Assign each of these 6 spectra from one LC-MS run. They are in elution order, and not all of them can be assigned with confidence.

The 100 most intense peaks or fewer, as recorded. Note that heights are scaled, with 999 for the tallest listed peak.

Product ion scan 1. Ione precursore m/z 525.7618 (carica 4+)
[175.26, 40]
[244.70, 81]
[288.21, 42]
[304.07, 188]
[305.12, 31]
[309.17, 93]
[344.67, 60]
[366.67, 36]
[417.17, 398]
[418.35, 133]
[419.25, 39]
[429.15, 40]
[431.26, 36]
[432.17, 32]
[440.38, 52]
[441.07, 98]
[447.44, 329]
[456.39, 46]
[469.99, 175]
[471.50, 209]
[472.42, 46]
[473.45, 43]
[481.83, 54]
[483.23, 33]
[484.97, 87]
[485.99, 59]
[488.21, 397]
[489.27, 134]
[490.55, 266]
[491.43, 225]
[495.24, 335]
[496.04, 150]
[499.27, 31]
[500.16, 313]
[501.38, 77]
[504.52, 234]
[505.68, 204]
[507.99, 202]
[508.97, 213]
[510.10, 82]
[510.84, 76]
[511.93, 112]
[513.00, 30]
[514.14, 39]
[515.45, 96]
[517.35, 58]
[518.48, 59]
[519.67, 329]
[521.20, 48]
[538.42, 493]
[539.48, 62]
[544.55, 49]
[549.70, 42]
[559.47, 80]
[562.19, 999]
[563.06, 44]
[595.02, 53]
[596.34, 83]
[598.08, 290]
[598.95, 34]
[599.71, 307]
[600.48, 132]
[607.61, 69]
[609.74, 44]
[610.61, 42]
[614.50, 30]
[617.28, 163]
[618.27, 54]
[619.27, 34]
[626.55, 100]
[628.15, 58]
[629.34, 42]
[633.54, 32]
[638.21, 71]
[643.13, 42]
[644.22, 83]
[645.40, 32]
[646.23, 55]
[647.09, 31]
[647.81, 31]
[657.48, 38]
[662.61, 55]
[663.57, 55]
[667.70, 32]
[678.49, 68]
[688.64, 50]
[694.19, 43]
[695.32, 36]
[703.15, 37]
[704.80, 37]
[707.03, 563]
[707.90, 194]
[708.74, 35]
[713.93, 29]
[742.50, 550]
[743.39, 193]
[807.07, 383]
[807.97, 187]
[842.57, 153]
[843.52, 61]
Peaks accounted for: none
Ranked matches: none found
Observed mass: 2099.018 Da

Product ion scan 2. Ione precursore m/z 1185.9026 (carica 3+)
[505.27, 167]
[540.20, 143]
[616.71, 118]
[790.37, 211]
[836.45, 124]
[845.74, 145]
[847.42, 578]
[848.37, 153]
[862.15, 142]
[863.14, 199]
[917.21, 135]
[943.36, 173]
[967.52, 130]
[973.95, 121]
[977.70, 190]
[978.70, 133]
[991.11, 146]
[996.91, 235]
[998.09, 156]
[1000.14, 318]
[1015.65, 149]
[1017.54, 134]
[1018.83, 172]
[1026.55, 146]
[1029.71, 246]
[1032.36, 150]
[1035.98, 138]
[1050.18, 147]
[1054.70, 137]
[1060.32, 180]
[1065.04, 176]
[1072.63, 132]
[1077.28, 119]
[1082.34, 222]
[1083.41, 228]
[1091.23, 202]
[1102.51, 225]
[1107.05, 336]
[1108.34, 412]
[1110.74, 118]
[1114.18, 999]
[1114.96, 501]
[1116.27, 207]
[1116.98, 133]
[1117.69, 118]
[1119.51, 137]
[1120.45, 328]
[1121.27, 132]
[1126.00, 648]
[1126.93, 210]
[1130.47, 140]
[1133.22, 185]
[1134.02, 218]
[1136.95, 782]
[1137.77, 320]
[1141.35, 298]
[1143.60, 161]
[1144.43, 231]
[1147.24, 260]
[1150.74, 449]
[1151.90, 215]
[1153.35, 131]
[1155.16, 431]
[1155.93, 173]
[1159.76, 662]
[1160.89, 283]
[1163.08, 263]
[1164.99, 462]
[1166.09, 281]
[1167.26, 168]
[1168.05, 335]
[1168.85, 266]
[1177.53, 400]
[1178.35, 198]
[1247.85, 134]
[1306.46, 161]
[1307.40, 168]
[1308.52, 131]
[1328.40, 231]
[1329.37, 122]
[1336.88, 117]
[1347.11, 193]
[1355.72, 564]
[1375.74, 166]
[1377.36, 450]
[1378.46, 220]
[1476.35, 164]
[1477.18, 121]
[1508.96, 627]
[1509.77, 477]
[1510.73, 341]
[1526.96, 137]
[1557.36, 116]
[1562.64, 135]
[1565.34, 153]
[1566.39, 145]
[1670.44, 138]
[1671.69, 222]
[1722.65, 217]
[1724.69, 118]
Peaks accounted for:
ion	m/z
y5	505.27
b5	540.20
y8	790.37
y9	847.42
y9 iso1	848.37
y18^2	862.15
y19^2	943.36
y20^2	1000.14
y12-18	1102.51
y32^3 or y22^2	1114.18
y12	1120.45
y12 iso1	1121.27
b20^2	1126.00
y13	1177.53
y13 iso1	1178.35
y14	1306.46
y15	1377.36
y15 iso1	1378.46
y29^2	1508.96
y17	1562.64
y30^2	1565.34
y32^2	1670.44
y18	1722.65
Ranked matches:
- SEPLLPHQPSLETQLYC(+57.02)GQAEGGSEGPSTSGTLK [fairly confident]
Formula: C151H239N41O56S; Observed mass: 3554.686 Da; Order taken from the database: S1-E2, P3-L4, P6-Q14, G18-Q19, G23-E25, P27-T29, S30-K34

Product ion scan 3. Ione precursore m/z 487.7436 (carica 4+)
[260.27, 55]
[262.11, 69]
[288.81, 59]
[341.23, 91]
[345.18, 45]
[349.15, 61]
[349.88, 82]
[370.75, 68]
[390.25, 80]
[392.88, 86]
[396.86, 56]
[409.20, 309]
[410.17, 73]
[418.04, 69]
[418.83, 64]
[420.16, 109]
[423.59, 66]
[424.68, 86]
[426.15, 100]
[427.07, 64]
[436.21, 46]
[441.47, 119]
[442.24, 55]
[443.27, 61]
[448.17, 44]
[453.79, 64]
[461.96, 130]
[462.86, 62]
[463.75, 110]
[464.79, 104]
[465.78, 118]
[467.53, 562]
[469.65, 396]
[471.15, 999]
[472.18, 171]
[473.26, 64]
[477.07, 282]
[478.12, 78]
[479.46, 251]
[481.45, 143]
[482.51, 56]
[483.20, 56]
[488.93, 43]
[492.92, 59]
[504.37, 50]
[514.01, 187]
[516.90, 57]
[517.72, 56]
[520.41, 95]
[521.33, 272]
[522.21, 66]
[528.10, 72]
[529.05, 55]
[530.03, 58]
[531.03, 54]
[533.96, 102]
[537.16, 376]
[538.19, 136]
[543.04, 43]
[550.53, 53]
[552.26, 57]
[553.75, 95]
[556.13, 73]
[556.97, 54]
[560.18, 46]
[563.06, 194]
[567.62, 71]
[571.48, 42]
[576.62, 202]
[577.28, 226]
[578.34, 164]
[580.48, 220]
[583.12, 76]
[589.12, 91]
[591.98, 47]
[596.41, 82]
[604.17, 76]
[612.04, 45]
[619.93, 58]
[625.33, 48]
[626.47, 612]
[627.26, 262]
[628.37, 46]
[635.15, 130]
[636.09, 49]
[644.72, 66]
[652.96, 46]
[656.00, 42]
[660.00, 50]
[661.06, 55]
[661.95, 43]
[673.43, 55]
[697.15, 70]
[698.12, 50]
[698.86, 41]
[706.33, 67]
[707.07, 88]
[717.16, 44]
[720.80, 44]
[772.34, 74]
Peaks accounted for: none
Ranked matches: not identified
Observed mass: 1946.945 Da

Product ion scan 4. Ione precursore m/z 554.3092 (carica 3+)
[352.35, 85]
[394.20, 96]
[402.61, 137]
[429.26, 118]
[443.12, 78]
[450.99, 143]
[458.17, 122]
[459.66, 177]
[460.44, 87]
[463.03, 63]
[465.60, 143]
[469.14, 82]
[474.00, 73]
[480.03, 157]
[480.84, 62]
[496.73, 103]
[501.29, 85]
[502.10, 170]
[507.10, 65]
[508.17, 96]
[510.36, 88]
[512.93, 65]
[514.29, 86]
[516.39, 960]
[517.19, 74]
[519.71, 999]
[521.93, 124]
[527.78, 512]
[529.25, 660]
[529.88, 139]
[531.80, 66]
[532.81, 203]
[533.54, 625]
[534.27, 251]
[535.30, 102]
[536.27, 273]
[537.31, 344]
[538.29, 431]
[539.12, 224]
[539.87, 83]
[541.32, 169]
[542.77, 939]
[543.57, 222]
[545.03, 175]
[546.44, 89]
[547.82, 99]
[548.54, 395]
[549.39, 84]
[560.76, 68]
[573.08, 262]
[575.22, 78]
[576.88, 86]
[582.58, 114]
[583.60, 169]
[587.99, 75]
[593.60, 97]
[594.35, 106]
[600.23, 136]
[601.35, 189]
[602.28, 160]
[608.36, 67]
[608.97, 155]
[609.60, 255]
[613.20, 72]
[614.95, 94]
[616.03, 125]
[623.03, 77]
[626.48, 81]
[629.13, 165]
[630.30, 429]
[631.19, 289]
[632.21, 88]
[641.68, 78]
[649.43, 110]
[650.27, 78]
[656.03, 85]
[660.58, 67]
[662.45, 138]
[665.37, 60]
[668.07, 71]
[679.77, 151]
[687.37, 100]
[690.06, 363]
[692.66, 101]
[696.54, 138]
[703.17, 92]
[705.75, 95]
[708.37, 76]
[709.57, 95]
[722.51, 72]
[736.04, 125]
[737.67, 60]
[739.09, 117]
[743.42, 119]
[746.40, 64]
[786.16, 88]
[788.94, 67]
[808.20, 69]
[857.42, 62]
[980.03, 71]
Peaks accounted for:
ion	m/z
b7^2	352.35
y8^2	429.26
y4	458.17
y9^2	480.03
b10^2	516.39
parent-18^3	548.54
b5	575.22
y6	630.30
b14^2	687.37
y7	743.42
y8	857.42
Ranked matches:
- RFSLAGATNLN(+0.98)GGLLR [fairly confident]
Formula: C72H121N23O22; Observed mass: 1659.906 Da; Order taken from the database: R1-A5, G6-A7, N11-G12, G13-L14, L15-R16

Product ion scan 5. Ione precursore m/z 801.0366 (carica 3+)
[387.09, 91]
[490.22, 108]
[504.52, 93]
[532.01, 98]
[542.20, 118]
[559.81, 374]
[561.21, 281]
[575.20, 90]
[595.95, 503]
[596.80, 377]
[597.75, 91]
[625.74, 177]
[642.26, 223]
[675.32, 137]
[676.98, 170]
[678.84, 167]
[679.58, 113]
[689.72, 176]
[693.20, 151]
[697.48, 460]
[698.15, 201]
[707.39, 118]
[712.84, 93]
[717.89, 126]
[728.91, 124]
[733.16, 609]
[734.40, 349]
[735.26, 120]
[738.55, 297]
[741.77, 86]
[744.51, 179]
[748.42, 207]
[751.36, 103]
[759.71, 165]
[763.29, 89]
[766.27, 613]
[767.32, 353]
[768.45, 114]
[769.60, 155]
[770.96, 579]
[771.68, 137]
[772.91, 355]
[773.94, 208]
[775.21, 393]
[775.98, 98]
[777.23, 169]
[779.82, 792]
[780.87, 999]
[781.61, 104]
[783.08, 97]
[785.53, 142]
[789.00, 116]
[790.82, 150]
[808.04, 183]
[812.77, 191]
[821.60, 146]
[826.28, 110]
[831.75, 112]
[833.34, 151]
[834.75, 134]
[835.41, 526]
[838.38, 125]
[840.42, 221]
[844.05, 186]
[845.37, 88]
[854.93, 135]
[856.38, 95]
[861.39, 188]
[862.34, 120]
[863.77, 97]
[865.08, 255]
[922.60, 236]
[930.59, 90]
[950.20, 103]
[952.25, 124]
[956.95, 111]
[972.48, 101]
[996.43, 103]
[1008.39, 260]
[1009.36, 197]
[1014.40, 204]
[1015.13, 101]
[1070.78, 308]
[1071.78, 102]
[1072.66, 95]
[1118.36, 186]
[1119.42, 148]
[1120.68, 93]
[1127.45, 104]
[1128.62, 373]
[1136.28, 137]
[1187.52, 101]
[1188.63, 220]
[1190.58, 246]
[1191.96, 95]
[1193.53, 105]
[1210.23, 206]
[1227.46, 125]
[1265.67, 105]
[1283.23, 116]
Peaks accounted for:
ion	m/z
y4	490.22
b4	542.20
b9^2 or y10-18^2	559.81
y5	561.21
y11^2	642.26
b11^2	697.48
y7	733.16
b12^2	770.96
y13^2	772.91
b13^2	834.75
y8	861.39
y8 iso1	862.34
y16^2	930.59
y9	1008.39
y9 iso1	1009.36
b9	1118.36
b9 iso1	1119.42
Ranked matches:
- (+57.02)-KDLQDAENFFQFQGDADDLK [doubtful]
- KD(+57.02)LQDAENFFQFQGDADDLK [doubtful]
- K(+57.02)DLQDAENFFQFQGDADDLK [doubtful]
The fragments leave the site open.
Observed mass: 2400.088 Da

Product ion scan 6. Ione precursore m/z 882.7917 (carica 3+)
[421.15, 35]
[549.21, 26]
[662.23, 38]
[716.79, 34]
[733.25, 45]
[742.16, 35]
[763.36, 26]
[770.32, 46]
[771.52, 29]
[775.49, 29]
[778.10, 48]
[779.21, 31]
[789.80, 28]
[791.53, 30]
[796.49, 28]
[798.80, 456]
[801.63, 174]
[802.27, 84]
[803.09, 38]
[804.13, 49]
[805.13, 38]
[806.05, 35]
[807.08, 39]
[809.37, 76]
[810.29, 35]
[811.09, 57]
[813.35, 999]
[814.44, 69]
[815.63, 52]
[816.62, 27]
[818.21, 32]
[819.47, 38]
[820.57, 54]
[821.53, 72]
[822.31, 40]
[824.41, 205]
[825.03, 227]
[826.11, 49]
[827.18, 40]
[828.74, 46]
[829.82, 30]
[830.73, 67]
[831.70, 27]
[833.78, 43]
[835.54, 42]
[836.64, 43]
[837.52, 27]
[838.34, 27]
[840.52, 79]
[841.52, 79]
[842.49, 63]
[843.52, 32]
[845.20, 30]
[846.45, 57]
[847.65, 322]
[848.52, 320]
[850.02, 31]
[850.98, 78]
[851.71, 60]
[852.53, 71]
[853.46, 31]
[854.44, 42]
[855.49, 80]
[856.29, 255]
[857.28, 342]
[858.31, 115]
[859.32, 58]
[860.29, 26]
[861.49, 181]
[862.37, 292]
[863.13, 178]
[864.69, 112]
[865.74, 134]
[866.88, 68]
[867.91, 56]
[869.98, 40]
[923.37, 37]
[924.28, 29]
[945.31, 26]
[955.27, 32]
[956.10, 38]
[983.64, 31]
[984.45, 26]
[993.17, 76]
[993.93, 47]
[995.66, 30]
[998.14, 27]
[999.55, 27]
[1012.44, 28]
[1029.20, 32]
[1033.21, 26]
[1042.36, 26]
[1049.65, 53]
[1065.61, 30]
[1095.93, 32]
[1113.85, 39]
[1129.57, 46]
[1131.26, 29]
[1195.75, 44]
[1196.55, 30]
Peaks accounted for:
ion	m/z
y3	421.15
y4	549.21
b7	770.32
b14^2	798.80
b15^2	862.37
y7	923.37
Ranked matches:
- (+57.02)-AQEATVLLKDNLELQNFLQNC(+57.02)K [leaning]
Observed mass: 2645.353 Da

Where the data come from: Protein digestion was performed with trypsin. Precursor fragmentation: CID. The fragment scans are low resolution (about ±0.5 m/z).